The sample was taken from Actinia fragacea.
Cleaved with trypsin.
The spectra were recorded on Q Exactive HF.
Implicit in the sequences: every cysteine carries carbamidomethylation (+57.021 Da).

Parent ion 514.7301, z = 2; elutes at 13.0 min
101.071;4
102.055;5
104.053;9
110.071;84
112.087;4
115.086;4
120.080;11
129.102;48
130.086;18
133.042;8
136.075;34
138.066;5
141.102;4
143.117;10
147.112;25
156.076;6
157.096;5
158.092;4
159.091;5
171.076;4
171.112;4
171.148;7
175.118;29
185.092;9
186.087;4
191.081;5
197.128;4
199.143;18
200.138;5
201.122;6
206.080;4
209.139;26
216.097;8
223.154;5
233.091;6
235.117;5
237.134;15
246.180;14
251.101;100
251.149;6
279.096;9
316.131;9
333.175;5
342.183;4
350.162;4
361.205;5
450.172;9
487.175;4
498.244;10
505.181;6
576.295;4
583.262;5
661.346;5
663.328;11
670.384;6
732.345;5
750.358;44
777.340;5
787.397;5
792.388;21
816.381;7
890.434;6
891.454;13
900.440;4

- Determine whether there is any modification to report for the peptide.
  No modification to report.

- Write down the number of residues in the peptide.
  9 residues in total.

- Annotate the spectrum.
  y1 +K = 147.11, y2 +V = 246.18, y3 +D = 361.21, y5 +NT = 576.30, y6 +S = 663.33, y7 +S = 750.36, b2 +DY = 279.10, y1-H2O = 129.10, y1-NH3 = 130.09, y7-H2O = 732.35, a2 = 251.10, imm. Y = 136.08

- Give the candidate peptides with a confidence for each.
  DYSSNTDVK
Reliability: 99%

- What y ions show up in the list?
  y1, y2, y3, y5, y6 and y7.

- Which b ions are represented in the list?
  b2.